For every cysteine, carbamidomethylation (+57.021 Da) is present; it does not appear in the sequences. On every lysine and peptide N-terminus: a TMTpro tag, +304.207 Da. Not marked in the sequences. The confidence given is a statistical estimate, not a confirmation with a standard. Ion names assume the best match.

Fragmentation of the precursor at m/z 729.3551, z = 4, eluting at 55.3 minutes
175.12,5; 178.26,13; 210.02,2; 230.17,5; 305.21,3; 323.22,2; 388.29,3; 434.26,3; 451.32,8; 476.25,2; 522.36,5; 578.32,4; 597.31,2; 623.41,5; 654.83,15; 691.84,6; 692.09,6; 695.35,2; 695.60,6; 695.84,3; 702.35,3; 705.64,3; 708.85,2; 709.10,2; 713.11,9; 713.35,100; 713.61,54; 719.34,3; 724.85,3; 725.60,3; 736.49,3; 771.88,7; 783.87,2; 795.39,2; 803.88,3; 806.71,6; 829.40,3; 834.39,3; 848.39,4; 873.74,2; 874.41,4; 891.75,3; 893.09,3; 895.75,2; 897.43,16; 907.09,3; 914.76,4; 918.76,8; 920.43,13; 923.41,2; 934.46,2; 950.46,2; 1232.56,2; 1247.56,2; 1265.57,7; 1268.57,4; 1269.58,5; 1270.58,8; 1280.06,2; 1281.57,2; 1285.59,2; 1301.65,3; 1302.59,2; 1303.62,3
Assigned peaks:
whole tag 305.21
b1 434.26
y1 451.32
b5++ 476.25
y2 522.36
b7++ 597.31
y3 623.41
b8++ 654.83
prec-CH4SO++++ 713.35
prec-CH4SO++++ M+1 713.61
b9++ 719.34
prec-H2O++++ 724.85
y4 736.49
y11-CH4SO++ 771.88
b10++ 783.87
b4 795.39
y11++ 803.88
b11++ 848.39
b5-NH3 934.46
ID: EMTERLEDEEEM(+15.99)NAELTAK with a sodium ion in place of a proton (+21.982 Da) (unlocalised) - 0.90
Neutral mass: 2913.391 Da

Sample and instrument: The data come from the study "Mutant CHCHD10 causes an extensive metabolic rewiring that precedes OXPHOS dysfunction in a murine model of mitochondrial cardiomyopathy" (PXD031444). The origin of the sample is Mus musculus. Conditions of this sample: material: heart. Digestion was done with trypsin. MS/MS on Orbitrap Fusion Lumos, fragmentation by HCD.